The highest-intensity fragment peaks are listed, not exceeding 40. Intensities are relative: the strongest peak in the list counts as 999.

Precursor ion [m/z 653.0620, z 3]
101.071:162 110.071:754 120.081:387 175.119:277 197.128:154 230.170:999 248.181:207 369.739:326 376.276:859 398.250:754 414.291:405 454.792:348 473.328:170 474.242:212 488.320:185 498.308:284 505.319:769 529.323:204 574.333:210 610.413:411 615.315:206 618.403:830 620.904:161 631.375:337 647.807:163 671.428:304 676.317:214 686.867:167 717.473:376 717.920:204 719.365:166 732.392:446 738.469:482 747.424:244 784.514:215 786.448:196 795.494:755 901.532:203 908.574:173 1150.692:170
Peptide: (tmt)-ALPVQGLSSSAVLEK(tmt)
Estimated confidence: 99%
PTMs: a TMT 6/10/11-plex tag on the N-terminus and a TMT 6/10/11-plex tag on K15 | Backbone bonds with an ion: 9 of 14 | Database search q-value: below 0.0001 | From protein: sphinganine-1-phosphate aldolase (SGPL1, A0ABI7XME8) | Protein positions: 218-232 | Organism: Felis catus | Measured neutral mass: 1956.164 Da
Peak labels: 376.276: y1; 505.319: y2; 618.403: y3; 717.473: y4; 414.291: b2; 610.413: b4; 738.469: b5; 795.494: b6; 908.574: b7; 101.071: Imm-Q; 230.170: intact tag

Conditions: The sample under study is from Felis catus. Recorded for this sample: material: kidney medulla. Digestion enzyme: trypsin. Data acquired on Orbitrap Fusion Lumos.